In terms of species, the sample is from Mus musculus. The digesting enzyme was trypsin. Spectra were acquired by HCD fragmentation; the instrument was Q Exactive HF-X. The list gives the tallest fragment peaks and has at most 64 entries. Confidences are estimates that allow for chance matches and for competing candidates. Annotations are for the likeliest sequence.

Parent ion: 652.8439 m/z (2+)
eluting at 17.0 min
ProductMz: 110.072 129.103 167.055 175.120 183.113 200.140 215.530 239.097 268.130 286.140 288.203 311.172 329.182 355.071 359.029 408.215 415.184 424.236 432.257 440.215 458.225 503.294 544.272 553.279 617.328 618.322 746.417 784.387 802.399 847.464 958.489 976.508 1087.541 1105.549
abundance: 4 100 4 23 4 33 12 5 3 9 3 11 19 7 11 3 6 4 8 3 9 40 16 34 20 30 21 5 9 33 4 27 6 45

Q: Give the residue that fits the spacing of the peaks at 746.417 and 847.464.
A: The peaks are 101.047 apart, matching threonine (T) with residue mass 101.048.

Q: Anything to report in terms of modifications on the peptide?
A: Modifications to report: none.

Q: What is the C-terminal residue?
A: Arginine, written R.

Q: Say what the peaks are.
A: y(1) = 175.120, y(2) = 288.203, y(4) = 432.257, y(5) = 503.294, y(6) = 618.322, y(7) = 746.417, y(8) = 847.464, y(8)(2+) = 424.236, y(9) = 976.508, y(10) = 1105.549, y(10)(2+) = 553.279, y(11)(2+) = 617.328, b(2) = 200.140, b(3) = 329.182, b(4) = 458.225, b(7) = 802.399, y(9)-H2O = 958.489, y(10)-H2O = 1087.541, y(10)-H2O(2+) = 544.272, b(2)-NH3 = 183.113, b(3)-H2O = 311.172, b(4)-H2O = 440.215, b(7)-H2O = 784.387

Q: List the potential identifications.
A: AKEETKDAGSLR - confident

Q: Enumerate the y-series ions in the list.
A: y1, y2, y4, y5, y6, y7, y8, y9, y10 and y11.